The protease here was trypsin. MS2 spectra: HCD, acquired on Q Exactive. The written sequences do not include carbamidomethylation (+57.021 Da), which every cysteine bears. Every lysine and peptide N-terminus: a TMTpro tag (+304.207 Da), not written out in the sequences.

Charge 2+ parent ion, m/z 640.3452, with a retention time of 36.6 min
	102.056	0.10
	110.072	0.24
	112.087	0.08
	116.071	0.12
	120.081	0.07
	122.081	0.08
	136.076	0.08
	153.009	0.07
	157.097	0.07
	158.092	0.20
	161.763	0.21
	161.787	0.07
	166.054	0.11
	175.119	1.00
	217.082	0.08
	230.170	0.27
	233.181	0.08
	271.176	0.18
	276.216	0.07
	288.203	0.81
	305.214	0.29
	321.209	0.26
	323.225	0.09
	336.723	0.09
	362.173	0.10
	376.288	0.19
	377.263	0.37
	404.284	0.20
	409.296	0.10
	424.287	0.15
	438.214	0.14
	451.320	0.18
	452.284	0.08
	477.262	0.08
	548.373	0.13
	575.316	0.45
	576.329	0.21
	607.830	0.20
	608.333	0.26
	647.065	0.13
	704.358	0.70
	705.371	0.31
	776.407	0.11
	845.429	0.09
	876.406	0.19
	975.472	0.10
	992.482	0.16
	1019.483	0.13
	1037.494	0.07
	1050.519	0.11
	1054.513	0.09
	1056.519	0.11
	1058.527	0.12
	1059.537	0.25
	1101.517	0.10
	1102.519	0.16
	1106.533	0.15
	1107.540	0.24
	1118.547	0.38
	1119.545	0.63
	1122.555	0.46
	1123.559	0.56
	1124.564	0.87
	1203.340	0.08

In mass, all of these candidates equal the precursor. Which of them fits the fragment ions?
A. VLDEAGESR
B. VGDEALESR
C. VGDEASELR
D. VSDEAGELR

Answer: C
Count of matched b and y ions: 3 for A, 8 for B, 10 for C and 5 for D.

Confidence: secure
Labelled peaks:
y1 175.119
y2 288.203
y5 575.316
y6 704.358
y8 876.406
b1 404.284
b3 576.329
b4 705.371
b5 776.407
b7 992.482
y1-17 158.092
y2-17 271.176
b6-18 845.429
a1 376.288
imm E 102.056
imm R-17 112.087
tag ion 305.214